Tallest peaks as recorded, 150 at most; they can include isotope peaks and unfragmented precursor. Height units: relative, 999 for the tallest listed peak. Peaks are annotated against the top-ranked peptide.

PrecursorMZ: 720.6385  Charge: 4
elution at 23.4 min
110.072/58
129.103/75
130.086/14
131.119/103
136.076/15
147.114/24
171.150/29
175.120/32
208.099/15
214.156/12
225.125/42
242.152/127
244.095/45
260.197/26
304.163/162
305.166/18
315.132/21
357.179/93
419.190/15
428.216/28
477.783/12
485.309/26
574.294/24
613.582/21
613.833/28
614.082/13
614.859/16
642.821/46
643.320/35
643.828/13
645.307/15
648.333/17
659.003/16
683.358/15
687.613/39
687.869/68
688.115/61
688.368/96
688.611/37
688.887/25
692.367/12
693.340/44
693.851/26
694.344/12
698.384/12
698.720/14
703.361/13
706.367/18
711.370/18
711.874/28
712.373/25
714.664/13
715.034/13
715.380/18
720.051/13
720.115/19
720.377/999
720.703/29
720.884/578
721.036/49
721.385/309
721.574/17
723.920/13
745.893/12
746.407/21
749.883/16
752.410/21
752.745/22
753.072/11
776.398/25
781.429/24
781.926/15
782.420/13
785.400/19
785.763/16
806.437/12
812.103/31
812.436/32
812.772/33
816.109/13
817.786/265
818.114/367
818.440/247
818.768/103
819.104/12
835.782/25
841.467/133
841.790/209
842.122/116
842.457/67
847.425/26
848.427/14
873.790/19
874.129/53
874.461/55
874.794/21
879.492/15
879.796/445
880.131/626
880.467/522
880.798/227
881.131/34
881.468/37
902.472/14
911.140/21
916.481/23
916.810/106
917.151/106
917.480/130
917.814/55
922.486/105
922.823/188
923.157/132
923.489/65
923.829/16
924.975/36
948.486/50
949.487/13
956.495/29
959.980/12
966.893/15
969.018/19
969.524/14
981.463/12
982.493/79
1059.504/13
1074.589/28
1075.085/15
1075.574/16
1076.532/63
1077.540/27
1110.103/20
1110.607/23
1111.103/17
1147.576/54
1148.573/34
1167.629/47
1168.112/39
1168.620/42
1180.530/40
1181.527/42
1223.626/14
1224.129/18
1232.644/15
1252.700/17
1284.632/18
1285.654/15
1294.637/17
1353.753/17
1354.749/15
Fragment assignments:
| m/z | ion |
|---|---|
| 175.12 | y1+ +R |
| 304.16 | y2+ +E |
| 419.19 | y3+ +D |
| 648.33 | y5+ +TK |
| 776.40 | y6+ +Q |
| 847.43 | y7+ +A |
| 948.49 | y8+ +T |
| 1076.53 | y9+ +Q |
| 1147.58 | y10+ +A |
| 574.29 | y10++ |
| 1284.63 | y11+ +H |
| 642.82 | y11++ |
| 693.34 | y12++ +T |
| 749.88 | y13++ +L |
| 806.44 | y14++ +I |
| 752.41 | y19+++ |
| 817.79 | y21+++ +PV |
| 841.47 | y22+++ +A |
| 879.80 | y23+++ +D |
| 922.49 | y24+++ +Q |
| 242.15 | b2+ +IQ |
| 357.18 | b3+ +D |
| 428.22 | b4+ +A |
| 1059.50 | y9-NH3+ |
| 1252.70 | y22-H2O++ |
| 225.13 | b2-NH3+ |
| 214.16 | a2+ |
| 244.10 | int(QD) |
| 315.13 | int(QDA) |
| 110.07 | H immonium |
| 136.08 | Y immonium |
| 305.17 | y2+ M+1 |
| 643.32 | y11++ M+1 |
| 643.83 | y11++ M+2 |
| 752.75 | y19+++ M+1 |
| 753.07 | y19+++ M+2 |
| 818.11 | y21+++ M+1 |
| 848.43 | y7+ M+1 |
| 880.13 | y23+++ M+1 |
| 880.47 | y23+++ M+2 |
| 880.80 | y23+++ M+3 |
| 922.82 | y24+++ M+1 |
| 923.16 | y24+++ M+2 |
| 923.49 | y24+++ M+3 |
| 949.49 | y8+ M+1 |
| 1077.54 | y9+ M+1 |
| 1148.57 | y10+ M+1 |
Call: IQDAPVYRPLNILTHAQTAQTKDER with an M+1 precursor 45%; alternatively IQDAPVYRPLN[Deamidated]ILTHAQTAQTKDER 40%; alternatively none of these 15%
Protein match: HTH-type transcriptional regulator CysL (DEACI_0679, A0A8S0X3E7); Organism: Acididesulfobacillus acetoxydans

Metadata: Sampled organism(s): Acididesulfobacillus acetoxydans. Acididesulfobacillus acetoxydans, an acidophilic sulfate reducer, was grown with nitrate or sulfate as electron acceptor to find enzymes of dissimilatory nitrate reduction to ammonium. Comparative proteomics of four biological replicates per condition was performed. Enzyme: trypsin. Instrument used: Orbitrap Exploris 480. Fragmentation used: HCD.